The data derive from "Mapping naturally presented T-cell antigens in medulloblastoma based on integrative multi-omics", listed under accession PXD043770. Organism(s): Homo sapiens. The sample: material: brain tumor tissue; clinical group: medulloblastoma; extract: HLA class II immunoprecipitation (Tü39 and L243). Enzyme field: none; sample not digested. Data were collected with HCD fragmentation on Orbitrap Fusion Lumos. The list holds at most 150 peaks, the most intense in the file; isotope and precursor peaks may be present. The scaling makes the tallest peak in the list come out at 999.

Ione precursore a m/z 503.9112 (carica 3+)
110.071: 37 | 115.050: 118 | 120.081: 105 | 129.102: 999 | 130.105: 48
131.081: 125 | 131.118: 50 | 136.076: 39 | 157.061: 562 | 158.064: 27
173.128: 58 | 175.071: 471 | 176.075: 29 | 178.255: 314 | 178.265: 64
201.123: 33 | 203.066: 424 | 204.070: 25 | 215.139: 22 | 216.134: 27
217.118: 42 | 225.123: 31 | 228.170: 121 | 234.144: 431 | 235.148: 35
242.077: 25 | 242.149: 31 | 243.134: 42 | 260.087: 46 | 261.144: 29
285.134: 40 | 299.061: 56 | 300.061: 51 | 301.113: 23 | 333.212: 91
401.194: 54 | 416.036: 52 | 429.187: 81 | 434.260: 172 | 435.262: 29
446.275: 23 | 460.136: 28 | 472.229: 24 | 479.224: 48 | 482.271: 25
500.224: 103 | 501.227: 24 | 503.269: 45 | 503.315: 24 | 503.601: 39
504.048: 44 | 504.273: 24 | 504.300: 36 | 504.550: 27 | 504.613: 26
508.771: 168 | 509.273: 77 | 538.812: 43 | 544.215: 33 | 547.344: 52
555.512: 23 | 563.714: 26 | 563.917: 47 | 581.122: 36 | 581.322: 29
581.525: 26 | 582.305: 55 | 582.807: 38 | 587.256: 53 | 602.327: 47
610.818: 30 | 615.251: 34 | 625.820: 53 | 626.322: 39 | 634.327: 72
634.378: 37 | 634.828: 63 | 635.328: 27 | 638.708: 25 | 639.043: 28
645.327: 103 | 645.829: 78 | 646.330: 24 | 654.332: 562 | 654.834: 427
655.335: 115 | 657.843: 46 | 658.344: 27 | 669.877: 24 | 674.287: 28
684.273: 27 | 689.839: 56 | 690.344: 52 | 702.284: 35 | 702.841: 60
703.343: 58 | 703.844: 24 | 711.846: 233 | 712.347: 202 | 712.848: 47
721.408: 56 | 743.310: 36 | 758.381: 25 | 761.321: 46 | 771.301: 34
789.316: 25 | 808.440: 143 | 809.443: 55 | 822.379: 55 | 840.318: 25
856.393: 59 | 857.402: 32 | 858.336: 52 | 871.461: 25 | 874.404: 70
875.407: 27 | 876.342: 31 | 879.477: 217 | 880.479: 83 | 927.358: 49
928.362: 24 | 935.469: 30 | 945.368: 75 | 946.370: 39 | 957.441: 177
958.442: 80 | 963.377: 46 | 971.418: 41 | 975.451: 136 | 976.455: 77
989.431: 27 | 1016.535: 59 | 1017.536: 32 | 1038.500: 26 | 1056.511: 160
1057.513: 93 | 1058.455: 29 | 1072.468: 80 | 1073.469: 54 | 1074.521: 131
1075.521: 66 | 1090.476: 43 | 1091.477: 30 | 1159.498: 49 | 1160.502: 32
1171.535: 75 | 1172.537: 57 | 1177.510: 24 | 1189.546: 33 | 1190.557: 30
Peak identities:
  234.144 y2 +KS
  333.212 y3 +V
  434.260 y4 +T
  547.344 y5 +L
  634.378 y6 +S
  721.408 y7 +S
  808.440 y8 +S
  879.477 y9 +A
  1016.535 y10 +H
  508.771 y10^2
  582.305 y11^2 +F
  625.820 y12^2 +S
  654.332 y13^2 +G
  711.846 y14^2 +D
  203.066 b2 +SD
  260.087 b3 +G
  702.284 b7
  789.316 b8 +S
  876.342 b9 +S
  963.377 b10 +S
  1177.510 b12 +LT
  702.841 b14^2 +VK
  216.134 y2-H2O
  217.118 y2-NH3
  645.327 y13-H2O^2
  242.077 b3-H2O
  684.273 b7-H2O
  771.301 b8-H2O
  858.336 b9-H2O
  945.368 b10-H2O
  1058.455 b11-H2O
  1159.498 b12-H2O
  175.071 a2
  674.287 a7
  761.321 a8
  173.128 SL-CO internal
  201.123 SL internal
  215.139 LT internal
  228.170 VK internal
  285.134 FH internal
  429.187 GSFH internal
  110.071 immonium H
  120.081 immonium F
  176.075 a2 iso1
  204.070 b2 iso1
  235.148 y2 iso1
  435.262 y4 iso1
  509.273 y10^2 iso1
  582.807 y11^2 iso1
  626.322 y12^2 iso1
  645.829 y13-H2O^2 iso1
  646.330 y13-H2O^2 iso2
  654.834 y13^2 iso1
  655.335 y13^2 iso2
  703.343 b14^2 iso1
  703.844 b14^2 iso2
  712.347 y14^2 iso1
  712.848 y14^2 iso2
  809.443 y8 iso1
  880.479 y9 iso1
  946.370 b10-H2O iso1
  1017.536 y10 iso1
  1160.502 b12-H2O iso1
Likeliest peptide: SDGSFHASSSLTVKS
Reliability: confident, 99%
PTMs: none
Precursor error: +0.7 ppm
Matched intensity: 50%
Bonds covered: 14 of 14
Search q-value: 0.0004
Protein match: IgG receptor FcRn large subunit p51 (FCGRT, P55899)
Order not shown by the fragments: none